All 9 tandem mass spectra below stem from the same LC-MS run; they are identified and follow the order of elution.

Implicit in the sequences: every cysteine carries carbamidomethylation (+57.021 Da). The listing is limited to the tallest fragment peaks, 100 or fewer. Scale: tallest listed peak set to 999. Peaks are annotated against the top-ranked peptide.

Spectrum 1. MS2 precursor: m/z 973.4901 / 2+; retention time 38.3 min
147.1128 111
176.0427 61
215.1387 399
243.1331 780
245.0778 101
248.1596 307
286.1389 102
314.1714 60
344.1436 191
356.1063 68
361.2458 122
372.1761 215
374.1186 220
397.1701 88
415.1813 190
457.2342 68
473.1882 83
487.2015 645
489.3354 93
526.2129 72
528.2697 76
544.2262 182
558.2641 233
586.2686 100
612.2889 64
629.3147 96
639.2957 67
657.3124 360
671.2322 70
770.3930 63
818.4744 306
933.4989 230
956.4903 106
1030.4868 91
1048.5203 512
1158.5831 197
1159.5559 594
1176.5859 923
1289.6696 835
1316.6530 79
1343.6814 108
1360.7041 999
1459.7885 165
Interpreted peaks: 147.1128 [y1], 215.1387 [a2], 243.1331 [b2], 245.0778 [int ED], 248.1596 [y2], 286.1389 [int DVA], 344.1436 [int EDV], 356.1063 [int EED-H2O], 361.2458 [y3], 372.1761 [b3], 374.1186 [int EED], 415.1813 [int EDVA], 473.1882 [int EEDV], 487.2015 [b4], 489.3354 [y4], 586.2686 [b5], 629.3147 [a6], 639.2957 [b6-H2O], 657.3124 [b6], 770.3930 [b7], 818.4744 [y7], 933.4989 [y8], 1048.5203 [y9], 1158.5831 [y10-H2O], 1159.5559 [y10-NH3], 1176.5859 [y10], 1289.6696 [y11], 1343.6814 [y12-NH3], 1360.7041 [y12], 1459.7885 [y13]
Interpretation: LEEDVAIQDDSNQKLTK
Reliability: firm
Alternatives: none found
Formula: C81H136N22O33
Backbone bonds with an ion: 13 of 16
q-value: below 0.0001
Precursor neutral mass: 1944.966 Da
Residues whose order the peaks leave open: L1-E2, S11-Q13

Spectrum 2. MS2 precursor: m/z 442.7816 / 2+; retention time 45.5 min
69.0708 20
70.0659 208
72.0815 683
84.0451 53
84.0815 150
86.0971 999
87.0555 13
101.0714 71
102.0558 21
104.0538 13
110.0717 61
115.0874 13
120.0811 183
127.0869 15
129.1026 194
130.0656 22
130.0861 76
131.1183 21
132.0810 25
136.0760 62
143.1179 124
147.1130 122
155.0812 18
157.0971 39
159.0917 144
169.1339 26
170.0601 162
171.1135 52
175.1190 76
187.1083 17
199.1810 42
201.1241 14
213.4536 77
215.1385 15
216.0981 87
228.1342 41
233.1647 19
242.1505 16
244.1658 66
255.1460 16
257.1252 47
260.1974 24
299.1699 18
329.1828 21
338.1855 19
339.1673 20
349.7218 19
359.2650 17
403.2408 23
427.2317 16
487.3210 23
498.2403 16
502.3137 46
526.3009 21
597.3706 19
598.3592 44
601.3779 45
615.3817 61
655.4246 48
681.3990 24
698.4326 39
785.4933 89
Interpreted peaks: 72.0815 [imm(V)], 84.0451 [imm(Q-NH3)], 84.0815 [imm(K-NH3)], 86.0971 [imm(L/I)], 101.0714 [imm(Q)], 129.1026 [a2], 130.0861 [y1-NH3], 143.1179 [int GI-CO], 147.1130 [y1], 157.0971 [b2], 171.1135 [int GI], 228.1342 [int QV], 242.1505 [int IQ], 244.1658 [y4++], 257.1252 [int QQ], 260.1974 [y2], 299.1699 [int GIQ], 359.2650 [y3], 427.2317 [int GIQQ], 487.3210 [y4], 526.3009 [b5], 598.3592 [y5-NH3], 615.3817 [y5], 785.4933 [y7]
Interpretation: VGIQQVLK
Reliability: firm
Alternatives: none found
Formula: C40H73N11O11
Backbone bonds with an ion: 7 of 7
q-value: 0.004
Precursor neutral mass: 883.549 Da
Residues whose order the peaks leave open: none

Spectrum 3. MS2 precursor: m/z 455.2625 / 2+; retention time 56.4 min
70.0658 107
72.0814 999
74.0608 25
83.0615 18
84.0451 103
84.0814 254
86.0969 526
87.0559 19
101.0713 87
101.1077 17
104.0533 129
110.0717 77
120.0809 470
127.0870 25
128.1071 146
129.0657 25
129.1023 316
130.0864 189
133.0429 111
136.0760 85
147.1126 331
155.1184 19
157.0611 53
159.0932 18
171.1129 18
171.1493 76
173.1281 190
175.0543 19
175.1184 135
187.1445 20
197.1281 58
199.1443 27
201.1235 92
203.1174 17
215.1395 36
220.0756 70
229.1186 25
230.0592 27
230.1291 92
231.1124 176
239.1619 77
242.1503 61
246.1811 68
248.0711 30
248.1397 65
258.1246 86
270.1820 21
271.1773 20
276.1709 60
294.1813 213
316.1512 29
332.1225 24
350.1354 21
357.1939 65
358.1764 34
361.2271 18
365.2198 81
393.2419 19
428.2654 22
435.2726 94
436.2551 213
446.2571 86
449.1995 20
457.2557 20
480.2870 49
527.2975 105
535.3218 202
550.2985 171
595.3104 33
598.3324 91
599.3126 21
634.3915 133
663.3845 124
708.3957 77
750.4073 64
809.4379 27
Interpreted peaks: 72.0814 [imm(V)], 84.0451 [imm(Q-NH3)], 84.0814 [imm(K-NH3)], 101.0713 [a1], 101.1077 [imm(K)], 120.0809 [imm(F)], 129.1023 [y1-H2O], 130.0864 [y1-NH3], 147.1126 [y1], 171.1129 [int VA], 171.1493 [int VV-CO], 199.1443 [int VV], 242.1503 [int VAA], 248.1397 [a2], 258.1246 [b2-H2O], 270.1820 [int VVA], 276.1709 [y2-H2O], 294.1813 [y2], 357.1939 [b3-H2O], 358.1764 [b3-NH3], 365.2198 [y3], 436.2551 [y4], 446.2571 [precursor-H2O++], 527.2975 [b5-H2O], 535.3218 [y5], 598.3324 [b6-H2O], 599.3126 [b6-NH3], 634.3915 [y6]
Interpretation: QFVVAAFK
Reliability: firm
Alternatives: none found
Formula: C45H68N10O10
Backbone bonds with an ion: 6 of 7
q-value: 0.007
Precursor neutral mass: 908.510 Da
Residues whose order the peaks leave open: Q1-F2

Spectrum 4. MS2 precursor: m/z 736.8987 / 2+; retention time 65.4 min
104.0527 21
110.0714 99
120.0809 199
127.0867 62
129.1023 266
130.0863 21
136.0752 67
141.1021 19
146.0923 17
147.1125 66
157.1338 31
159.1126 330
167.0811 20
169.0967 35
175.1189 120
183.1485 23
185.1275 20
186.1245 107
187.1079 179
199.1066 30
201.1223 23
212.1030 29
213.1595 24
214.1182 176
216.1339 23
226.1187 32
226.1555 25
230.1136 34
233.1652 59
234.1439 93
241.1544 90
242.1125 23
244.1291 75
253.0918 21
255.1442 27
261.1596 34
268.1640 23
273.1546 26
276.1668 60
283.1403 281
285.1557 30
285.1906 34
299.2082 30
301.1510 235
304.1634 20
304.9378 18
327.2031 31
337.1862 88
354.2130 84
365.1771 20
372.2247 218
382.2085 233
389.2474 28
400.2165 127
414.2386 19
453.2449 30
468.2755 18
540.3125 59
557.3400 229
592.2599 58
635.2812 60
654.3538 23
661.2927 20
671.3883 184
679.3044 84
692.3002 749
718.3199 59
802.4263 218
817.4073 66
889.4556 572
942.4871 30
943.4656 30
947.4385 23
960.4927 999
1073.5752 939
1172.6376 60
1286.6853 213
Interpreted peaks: 104.0527 [imm(M)], 157.1338 [int IA-CO], 159.1126 [a2], 169.0967 [b2-H2O], 175.1189 [y1], 185.1275 [int IA], 187.1079 [b2], 212.1030 [int NP], 213.1595 [int VI], 214.1182 [int VGG], 216.1339 [a3], 226.1187 [b3-H2O], 244.1291 [b3], 273.1546 [a4], 276.1668 [y2], 283.1403 [b4-H2O], 301.1510 [b4], 327.2031 [int GGVI], 372.2247 [y3-NH3], 382.2085 [b5-H2O], 389.2474 [y3], 400.2165 [b5], 540.3125 [y5-NH3], 557.3400 [y5], 654.3538 [y6-NH3], 671.3883 [y6], 889.4556 [y8], 942.4871 [y9-H2O], 943.4656 [y9-NH3], 960.4927 [y9], 1073.5752 [y10], 1172.6376 [y11], 1286.6853 [y13]
Interpretation: SVGGVIASMNPALTR
Reliability: firm
Alternatives: none found
Formula: C62H109N19O20S
Backbone bonds with an ion: 11 of 14
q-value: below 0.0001
Precursor neutral mass: 1471.783 Da
Residues whose order the peaks leave open: S1-V2, S8-M9, P11-A12

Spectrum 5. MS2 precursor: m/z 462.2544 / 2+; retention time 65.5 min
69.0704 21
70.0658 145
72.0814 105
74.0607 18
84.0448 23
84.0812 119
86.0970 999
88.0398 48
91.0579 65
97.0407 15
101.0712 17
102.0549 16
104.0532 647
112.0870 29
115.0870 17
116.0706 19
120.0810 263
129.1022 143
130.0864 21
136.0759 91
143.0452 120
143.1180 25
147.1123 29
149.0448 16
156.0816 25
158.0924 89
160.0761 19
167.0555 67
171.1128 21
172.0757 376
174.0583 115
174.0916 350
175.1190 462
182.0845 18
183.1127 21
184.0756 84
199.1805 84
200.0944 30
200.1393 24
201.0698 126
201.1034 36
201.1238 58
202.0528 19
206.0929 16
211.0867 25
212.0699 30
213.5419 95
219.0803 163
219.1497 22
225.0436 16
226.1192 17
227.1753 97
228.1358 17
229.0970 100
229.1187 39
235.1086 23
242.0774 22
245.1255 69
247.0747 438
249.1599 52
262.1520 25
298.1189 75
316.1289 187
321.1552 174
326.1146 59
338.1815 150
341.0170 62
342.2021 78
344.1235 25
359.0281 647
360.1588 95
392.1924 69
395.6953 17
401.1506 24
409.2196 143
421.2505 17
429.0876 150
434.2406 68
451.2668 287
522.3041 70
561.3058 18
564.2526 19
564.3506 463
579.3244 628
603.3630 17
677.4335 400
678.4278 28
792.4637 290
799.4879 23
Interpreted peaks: 86.0970 [imm(L/I)], 88.0398 [imm(D)], 104.0532 [imm(M)], 112.0870 [imm(R-NH3)], 136.0759 [imm(Y)], 158.0924 [y1-NH3], 175.1190 [y1], 199.1805 [int IL-CO], 201.1238 [int DI-CO], 219.0803 [a2], 227.1753 [int IL], 229.1187 [int DI], 247.0747 [b2], 321.1552 [y2-NH3], 338.1815 [y2], 342.2021 [int DIL], 360.1588 [b3], 434.2406 [y3-NH3], 451.2668 [y3], 564.3506 [y4], 677.4335 [y5], 792.4637 [y6]
Interpretation: MDILLYR
Reliability: firm
Alternatives: none found
Formula: C42H70N10O11S
Backbone bonds with an ion: 6 of 6
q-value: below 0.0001
Precursor neutral mass: 922.494 Da
Residues whose order the peaks leave open: none

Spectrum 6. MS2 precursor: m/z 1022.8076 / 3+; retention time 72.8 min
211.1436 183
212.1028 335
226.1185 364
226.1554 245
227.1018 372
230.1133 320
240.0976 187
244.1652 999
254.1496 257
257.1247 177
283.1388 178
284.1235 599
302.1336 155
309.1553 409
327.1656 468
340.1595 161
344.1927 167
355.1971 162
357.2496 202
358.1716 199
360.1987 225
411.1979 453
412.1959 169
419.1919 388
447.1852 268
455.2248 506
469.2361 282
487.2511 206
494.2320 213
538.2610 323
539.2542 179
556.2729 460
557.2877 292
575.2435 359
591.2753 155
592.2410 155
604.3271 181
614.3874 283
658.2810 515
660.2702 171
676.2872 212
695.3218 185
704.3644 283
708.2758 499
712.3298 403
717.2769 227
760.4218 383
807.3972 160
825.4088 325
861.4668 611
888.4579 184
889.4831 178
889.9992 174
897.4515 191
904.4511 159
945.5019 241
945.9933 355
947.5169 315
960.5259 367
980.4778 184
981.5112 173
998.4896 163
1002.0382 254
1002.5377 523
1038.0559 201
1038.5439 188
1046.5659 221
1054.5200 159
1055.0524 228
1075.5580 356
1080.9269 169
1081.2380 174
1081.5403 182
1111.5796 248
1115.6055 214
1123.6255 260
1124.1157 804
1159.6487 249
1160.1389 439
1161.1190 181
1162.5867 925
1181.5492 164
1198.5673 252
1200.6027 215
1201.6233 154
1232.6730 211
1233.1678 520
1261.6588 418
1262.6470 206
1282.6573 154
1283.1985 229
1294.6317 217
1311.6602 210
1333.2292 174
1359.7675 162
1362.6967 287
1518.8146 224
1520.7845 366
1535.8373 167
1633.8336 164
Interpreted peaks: 284.1235 [int VSD-H2O], 302.1336 [int VSD], 360.1987 [y3], 592.2410 [b11++], 604.3271 [y5], 658.2810 [b5], 708.2758 [b13-H2O++], 717.2769 [b13++], 760.4218 [y7], 861.4668 [y8], 960.5259 [y9], 1075.5580 [y10], 1162.5867 [y11], 1261.6588 [y12], 1362.6967 [y13], 1520.7845 [y15], 1633.8336 [y16]
Interpretation: DYEIHHGGCGGYSIGTTVSDVTGVMIGQR
Reliability: good
Alternatives: none found
Formula: C129H200N38O45S2
Backbone bonds with an ion: 13 of 28
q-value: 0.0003
Precursor neutral mass: 3065.401 Da
Residues whose order the peaks leave open: D1-H5, H6-G11, Y12-S13, G15-T16, G23-V24, M25-I26, G27-R29

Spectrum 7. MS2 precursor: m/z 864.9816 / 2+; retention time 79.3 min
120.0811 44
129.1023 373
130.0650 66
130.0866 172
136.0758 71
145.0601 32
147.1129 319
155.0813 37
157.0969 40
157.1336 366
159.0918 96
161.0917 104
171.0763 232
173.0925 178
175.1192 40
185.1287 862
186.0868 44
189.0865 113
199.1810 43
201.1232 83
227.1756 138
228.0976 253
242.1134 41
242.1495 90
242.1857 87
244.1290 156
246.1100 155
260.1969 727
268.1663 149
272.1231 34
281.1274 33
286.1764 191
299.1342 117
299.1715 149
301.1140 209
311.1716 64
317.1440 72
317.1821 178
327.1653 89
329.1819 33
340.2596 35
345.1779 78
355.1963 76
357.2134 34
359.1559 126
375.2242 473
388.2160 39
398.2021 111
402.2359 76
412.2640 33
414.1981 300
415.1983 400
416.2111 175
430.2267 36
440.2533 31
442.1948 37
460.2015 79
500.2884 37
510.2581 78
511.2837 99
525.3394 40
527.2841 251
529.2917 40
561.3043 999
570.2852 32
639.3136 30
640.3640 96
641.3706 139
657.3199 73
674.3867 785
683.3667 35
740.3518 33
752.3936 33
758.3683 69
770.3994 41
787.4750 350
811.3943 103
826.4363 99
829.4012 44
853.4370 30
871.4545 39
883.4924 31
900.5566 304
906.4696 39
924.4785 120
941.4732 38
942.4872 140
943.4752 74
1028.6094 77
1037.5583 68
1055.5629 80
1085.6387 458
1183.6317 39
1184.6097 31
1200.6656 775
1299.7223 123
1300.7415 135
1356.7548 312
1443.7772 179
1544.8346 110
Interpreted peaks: 129.1023 [y1-H2O], 130.0866 [y1-NH3], 145.0601 [int SG], 147.1129 [y1], 155.0813 [int AT-H2O], 157.0969 [int GV], 157.1336 [a2], 159.0918 [imm(W)], 161.0917 [int TS-CO], 171.0763 [int TS-H2O], 173.0925 [int AT], 185.1287 [b2], 186.0868 [int GQ], 189.0865 [int TS], 199.1810 [int LI-CO], 227.1756 [int LI], 228.0976 [int TSG-H2O], 242.1495 [int QL], 242.1857 [y2-H2O], 244.1290 [int SGV], 246.1100 [int TSG], 260.1969 [y2], 268.1663 [b3-H2O], 272.1231 [int GVD], 286.1764 [b3], 299.1715 [int GQL], 301.1140 [int DGQ], 317.1440 [int ATSG], 340.2596 [int LII], 345.1779 [int TSGV], 355.1963 [b4-H2O], 357.2134 [y3-H2O], 359.1559 [int SGVD], 375.2242 [y3], 402.2359 [a5], 414.1981 [int DGQL], 415.1983 [int IWD], 430.2267 [b5], 511.2837 [b6-H2O], 529.2917 [b6], 561.3043 [y4], 641.3706 [y11-H2O++], 674.3867 [y5], 787.4750 [y6], 811.3943 [b9-H2O], 829.4012 [b9], 900.5566 [y7], 924.4785 [b10-H2O], 942.4872 [b10], 1028.6094 [y8], 1037.5583 [b11-H2O], 1055.5629 [b11], 1085.6387 [y9], 1183.6317 [y10-NH3], 1200.6656 [y10], 1299.7223 [y11], 1356.7548 [y12], 1443.7772 [y13], 1544.8346 [y14]
Interpretation: IATSGVDGQLIIWDIK
Reliability: firm
Alternatives: none found
Formula: C79H129N19O24
Backbone bonds with an ion: 14 of 15
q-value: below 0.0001
Precursor neutral mass: 1727.949 Da
Residues whose order the peaks leave open: I1-A2

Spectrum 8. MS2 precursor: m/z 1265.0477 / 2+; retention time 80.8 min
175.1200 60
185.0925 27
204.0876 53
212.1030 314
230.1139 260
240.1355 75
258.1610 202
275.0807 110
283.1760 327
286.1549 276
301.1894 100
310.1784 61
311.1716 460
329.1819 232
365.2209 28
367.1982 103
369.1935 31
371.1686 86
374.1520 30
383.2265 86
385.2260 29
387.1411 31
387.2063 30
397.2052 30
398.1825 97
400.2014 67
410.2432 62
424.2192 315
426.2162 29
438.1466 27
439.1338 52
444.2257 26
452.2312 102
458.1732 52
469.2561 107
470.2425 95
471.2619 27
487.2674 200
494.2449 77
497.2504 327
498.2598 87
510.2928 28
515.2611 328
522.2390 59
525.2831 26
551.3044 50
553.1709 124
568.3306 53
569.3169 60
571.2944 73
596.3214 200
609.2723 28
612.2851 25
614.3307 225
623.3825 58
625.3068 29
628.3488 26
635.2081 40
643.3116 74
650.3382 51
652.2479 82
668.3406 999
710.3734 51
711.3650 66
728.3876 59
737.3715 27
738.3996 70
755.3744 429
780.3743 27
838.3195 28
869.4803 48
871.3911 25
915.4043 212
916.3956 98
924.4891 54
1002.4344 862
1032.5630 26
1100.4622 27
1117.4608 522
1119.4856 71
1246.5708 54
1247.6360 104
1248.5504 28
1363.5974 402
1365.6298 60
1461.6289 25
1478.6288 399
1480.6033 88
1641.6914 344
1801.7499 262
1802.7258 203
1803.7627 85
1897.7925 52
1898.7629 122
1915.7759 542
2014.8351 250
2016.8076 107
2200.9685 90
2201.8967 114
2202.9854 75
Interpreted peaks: 185.0925 [int SP], 212.1030 [b3-H2O], 230.1139 [b3], 258.1610 [int VW-CO], 275.0807 [int NC], 286.1549 [int VW], 301.1894 [a4], 310.1784 [y2], 311.1716 [b4-H2O], 329.1819 [b4], 367.1982 [y3], 369.1935 [int TVW-H2O], 374.1520 [int VNC], 385.2260 [int VWV], 387.2063 [int TVW], 400.2014 [int WVN], 424.2192 [y4], 438.1466 [int NCY], 444.2257 [int GTVW], 487.2674 [a5], 497.2504 [b5-H2O], 515.2611 [b5], 522.2390 [int PFGGY], 553.1709 [int NCYD], 596.3214 [b6-H2O], 614.3307 [b6], 668.3406 [y6], 755.3744 [y7], 915.4043 [y8], 1002.4344 [y9], 1117.4608 [y10], 1363.5974 [y12], 1478.6288 [y13], 1641.6914 [y14], 1915.7759 [y16], 2014.8351 [y17], 2201.8967 [b20-H2O]
Interpretation: AGTVWVNCYDVFDSCSPFGGYK
Reliability: firm
Alternatives: none found
Formula: C114H157N27O35S2
Backbone bonds with an ion: 15 of 21
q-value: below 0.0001
Precursor neutral mass: 2528.081 Da
Residues whose order the peaks leave open: A1-T3, N7-C8, V11-F12, P17-F18, Y21-K22

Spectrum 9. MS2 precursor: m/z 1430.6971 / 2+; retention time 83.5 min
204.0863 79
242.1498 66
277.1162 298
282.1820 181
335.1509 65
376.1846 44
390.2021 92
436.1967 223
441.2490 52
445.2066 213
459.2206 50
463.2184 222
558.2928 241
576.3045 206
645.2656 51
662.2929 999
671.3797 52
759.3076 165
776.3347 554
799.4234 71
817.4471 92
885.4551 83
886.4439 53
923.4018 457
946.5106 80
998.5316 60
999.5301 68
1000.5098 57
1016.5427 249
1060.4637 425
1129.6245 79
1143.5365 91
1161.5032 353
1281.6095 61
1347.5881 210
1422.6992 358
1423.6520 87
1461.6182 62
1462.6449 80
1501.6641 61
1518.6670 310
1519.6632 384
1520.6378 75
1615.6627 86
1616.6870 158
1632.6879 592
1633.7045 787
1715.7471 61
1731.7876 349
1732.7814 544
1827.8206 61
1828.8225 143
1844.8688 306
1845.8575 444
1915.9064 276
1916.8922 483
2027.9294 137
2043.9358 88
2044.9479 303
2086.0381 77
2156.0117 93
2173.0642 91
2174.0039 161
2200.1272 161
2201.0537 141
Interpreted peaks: 242.1498 [int LQ], 277.1162 [int FE], 282.1820 [b3-H2O], 335.1509 [y2], 376.1846 [int VFE], 390.2021 [int FEL], 436.1967 [y3], 441.2490 [int LQQA], 463.2184 [int SVFE], 558.2928 [b5-H2O], 576.3045 [b5], 645.2656 [y5-NH3], 662.2929 [y5], 671.3797 [b6-H2O], 759.3076 [y6-NH3], 776.3347 [y6], 799.4234 [b7-H2O], 817.4471 [b7], 923.4018 [y7], 998.5316 [b9-H2O], 999.5301 [b9-NH3], 1016.5427 [b9], 1060.4637 [y8], 1129.6245 [b10], 1161.5032 [y9], 1347.5881 [y10], 1461.6182 [y11], 1518.6670 [y12], 1519.6632 [y12 M+1], 1615.6627 [y13-NH3], 1632.6879 [y13], 1633.7045 [y13 M+1], 1731.7876 [y14], 1732.7814 [y14 M+1], 1827.8206 [y15-NH3], 1844.8688 [y15], 1845.8575 [y15 M+1], 1915.9064 [y16], 2043.9358 [y17]
Interpretation: ISVFELQQALVNGNWTHFNPETCR
Reliability: firm
Alternatives: none found
Formula: C127H190N36O38S
Backbone bonds with an ion: 16 of 23
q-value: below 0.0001
Precursor neutral mass: 2859.380 Da
Residues whose order the peaks leave open: I1-E5, L6-Q7, P20-E21, C23-R24

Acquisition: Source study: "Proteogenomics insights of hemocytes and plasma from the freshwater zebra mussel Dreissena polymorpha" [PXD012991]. Origin (species): Dreissena polymorpha. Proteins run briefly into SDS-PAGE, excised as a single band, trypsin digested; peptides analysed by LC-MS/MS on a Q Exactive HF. Proteins were proteolysed with trypsin.